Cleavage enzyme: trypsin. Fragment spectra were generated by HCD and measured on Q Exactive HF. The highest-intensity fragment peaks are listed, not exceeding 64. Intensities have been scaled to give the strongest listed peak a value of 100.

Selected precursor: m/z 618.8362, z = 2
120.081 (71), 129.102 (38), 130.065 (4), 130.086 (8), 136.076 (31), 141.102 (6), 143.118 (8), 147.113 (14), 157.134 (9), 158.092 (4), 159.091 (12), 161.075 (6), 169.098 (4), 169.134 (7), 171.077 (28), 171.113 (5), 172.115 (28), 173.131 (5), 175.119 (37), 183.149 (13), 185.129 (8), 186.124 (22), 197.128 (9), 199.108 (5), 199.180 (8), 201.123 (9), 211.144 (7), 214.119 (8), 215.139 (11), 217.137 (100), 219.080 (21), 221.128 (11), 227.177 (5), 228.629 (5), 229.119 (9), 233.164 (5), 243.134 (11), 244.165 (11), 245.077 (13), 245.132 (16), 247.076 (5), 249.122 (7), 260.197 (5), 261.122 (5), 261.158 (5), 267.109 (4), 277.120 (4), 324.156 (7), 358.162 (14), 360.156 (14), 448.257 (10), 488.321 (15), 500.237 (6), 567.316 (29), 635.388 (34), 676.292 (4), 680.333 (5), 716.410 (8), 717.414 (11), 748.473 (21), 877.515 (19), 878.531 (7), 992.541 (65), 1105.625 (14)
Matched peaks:
- 217.137: a2
- 120.081: imm F
- 992.541: y8
- 175.119: y1
- 635.388: y5
- 748.473: y6
- 245.132: b2
- 488.321: y4
- 358.162: int. EDL
- 158.092: y1-NH3
Likeliest peptide: IMEDLFSLIR - 80%; IMDELFSLIR - 15%
Neutral mass: 1235.658 Da